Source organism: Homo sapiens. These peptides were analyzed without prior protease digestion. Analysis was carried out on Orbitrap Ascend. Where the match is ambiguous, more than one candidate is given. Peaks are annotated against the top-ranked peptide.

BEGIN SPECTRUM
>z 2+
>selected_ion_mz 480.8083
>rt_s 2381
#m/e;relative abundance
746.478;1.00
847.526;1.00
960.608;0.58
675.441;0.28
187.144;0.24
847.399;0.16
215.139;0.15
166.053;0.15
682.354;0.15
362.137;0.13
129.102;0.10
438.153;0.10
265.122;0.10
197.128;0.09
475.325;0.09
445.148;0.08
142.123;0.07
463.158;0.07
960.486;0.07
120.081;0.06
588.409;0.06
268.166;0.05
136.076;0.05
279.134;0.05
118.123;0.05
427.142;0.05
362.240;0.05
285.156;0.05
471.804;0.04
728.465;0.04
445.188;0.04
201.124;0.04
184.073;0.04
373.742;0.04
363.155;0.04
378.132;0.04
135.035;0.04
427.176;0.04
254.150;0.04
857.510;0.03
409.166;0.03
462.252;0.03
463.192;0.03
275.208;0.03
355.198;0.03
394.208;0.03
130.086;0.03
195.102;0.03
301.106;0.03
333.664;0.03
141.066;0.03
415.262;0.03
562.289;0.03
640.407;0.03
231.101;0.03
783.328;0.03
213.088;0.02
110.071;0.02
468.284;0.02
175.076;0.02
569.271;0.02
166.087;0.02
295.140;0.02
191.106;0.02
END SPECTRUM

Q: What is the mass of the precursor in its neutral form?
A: The calculation (m/z − 1.00728) × 2 returns 959.602 Da.

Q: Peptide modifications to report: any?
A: Negative.

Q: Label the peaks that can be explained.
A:
y2+ +KK 275.208
y3+ +S 362.240
y4+ +L 475.325
y5+ +I 588.409
y6+ +S 675.441
y7+ +A 746.478
y7++ 373.742
y8+ +T 847.526
b2+ +IT 215.139
y1-H2O+ 129.102
y1-NH3+ 130.086
y7-H2O+ 728.465
y8-H2O++ 415.262
b2-H2O+ 197.128
b3-H2O+ 268.166
b4-H2O+ 355.198
b5-H2O+ 468.284
a2+ 187.144
p-H2O++ 471.804
p+ 960.608
internal SI 201.124

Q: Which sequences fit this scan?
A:
* ITASILSKK (confidence 99%)